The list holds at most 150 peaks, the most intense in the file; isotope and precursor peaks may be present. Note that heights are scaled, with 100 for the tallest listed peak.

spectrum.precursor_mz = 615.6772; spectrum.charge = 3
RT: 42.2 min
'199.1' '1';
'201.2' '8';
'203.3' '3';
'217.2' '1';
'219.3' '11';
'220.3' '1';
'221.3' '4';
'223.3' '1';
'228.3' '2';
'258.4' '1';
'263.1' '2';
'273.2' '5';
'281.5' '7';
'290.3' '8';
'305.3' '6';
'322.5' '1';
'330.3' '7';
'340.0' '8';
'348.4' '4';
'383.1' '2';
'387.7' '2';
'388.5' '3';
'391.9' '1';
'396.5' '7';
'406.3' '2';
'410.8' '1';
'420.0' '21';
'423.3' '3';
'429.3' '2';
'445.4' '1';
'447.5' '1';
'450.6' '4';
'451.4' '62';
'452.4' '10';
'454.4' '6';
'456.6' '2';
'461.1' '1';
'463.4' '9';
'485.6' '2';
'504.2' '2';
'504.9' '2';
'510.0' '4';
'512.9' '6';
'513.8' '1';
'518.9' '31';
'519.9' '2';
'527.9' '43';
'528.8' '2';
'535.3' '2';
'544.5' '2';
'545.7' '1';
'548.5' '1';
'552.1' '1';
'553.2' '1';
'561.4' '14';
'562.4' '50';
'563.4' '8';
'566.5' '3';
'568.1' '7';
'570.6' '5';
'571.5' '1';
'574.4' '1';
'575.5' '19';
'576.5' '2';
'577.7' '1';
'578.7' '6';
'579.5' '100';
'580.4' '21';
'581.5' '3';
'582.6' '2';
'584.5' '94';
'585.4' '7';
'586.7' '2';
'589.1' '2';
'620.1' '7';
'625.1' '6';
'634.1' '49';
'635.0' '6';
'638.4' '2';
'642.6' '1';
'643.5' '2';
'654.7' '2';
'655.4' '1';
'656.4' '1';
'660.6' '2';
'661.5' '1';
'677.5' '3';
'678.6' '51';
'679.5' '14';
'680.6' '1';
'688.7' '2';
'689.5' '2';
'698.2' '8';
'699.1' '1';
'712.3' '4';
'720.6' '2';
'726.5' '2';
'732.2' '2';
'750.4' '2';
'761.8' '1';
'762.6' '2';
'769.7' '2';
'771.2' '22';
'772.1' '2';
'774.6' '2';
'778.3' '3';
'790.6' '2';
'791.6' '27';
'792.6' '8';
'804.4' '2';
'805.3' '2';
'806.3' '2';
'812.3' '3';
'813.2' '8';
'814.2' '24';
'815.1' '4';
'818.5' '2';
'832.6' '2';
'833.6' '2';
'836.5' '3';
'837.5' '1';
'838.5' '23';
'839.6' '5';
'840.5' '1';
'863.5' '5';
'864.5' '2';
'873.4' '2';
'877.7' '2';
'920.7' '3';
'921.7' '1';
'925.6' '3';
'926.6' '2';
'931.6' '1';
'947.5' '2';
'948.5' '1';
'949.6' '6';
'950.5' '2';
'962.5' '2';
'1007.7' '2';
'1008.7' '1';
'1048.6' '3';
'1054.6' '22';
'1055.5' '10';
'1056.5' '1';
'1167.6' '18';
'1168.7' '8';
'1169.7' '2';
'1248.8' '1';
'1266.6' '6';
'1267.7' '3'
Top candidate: [Acetyl]-TM[Oxidation]DK[iTRAQ8plex]SELVQK[iTRAQ8plex] (prob. 99%)
Molecular formula: C65[13C]14H137N19[15N]2O26S
Monoisotopic mass: 1844.0175 Da
Matched intensity: 66%
Cleavages seen: 7 of 9
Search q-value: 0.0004
Identified fragments: 451.4 y1, 579.5 y2, 290.3 y2++, 678.6 y3, 791.6 y4, 920.7 y5, 1007.7 y6, 720.6 y7++, 406.3 b3, 838.5 b4, 420.0 b4++, 925.6 b5, 463.4 b5++, 1054.6 b6, 527.9 b6++, 1167.6 b7, 584.5 b7++, 634.1 b8++, 561.4 y2-H2O, 660.6 y3-H2O, 774.6 y4-NH3, 575.5 b7-H2O++, 518.9 b6-H2O++ or y8+++, 562.4 y2-NH3 or y9-H2O+++, 452.4 y1 isotope, 580.4 y2 isotope, 679.5 y3 isotope, 792.6 y4 isotope, 839.6 b4 isotope, 921.7 y5 isotope, 926.6 b5 isotope, 1008.7 y6 isotope, 1055.5 b6 isotope, 1168.7 b7 isotope

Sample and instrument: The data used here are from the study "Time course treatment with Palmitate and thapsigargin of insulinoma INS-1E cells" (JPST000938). The sample analysed here came from Rattus rattus. Proteins digested, iTRAQ 8-plex labelled, pooled, fractionated by liquid chromatography (fractions each run separately), analysed by LC-MS/MS on LTQ Orbitrap Velos. The sample: material: INS-1E insulinoma cells; strain: INS-1E. The protein sample was treated with trypsin for digestion. Fragmentation was carried out by CID, with LTQ Orbitrap Velos as the instrument. Fragments were measured at unit resolution, so match them within 0.5 m/z.